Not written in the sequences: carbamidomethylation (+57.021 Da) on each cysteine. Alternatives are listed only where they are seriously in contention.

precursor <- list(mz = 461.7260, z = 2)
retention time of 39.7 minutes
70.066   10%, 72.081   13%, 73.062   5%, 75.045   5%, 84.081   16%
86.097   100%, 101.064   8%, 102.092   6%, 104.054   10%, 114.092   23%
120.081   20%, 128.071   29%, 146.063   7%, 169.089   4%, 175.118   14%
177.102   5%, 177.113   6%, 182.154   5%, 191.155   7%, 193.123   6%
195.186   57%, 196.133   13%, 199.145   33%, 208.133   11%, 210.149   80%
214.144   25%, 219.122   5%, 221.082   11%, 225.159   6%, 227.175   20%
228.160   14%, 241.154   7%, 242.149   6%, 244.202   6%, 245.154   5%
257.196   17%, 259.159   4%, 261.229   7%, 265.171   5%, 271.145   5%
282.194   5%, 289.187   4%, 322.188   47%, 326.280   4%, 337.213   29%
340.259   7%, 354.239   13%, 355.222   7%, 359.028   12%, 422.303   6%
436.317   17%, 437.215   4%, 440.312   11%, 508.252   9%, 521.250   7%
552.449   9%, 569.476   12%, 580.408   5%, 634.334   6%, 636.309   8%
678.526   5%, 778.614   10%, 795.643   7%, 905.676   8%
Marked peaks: y1 at 175.118 | y2 at 322.188 | y3 at 437.215 | y4 at 508.252 | y5 at 636.309 | a1 at 146.063 | Imm-L/I at 86.097 | Imm-M at 104.054 | Imm-F at 120.081
Peptide: (ac)-MLQADFR
Match probability: 0.99
Modifications: acetylation on the N-terminus
Theoretical neutral mass: 921.4378 Da
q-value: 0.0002
From protein: RanBP2-type domain-containing protein (LOC112281427, A0A7I4DWI2)
Residues whose order the peaks leave open: M1-L2

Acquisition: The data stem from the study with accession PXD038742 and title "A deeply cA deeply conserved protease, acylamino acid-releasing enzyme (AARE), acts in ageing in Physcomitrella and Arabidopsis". Protonema extracts; anti-GFP (GFP-Trap) immunoprecipitation of Citrine-tagged AARE; SDS-PAGE band excision or on-bead trypsin digestion, C18 StageTips; nanoLC-MS/MS on Orbitrap Q Exactive Plus; Mascot and MaxQuant label-free quantification. Recorded for this sample: organism: Physcomitrella patens. The digesting enzyme was trypsin.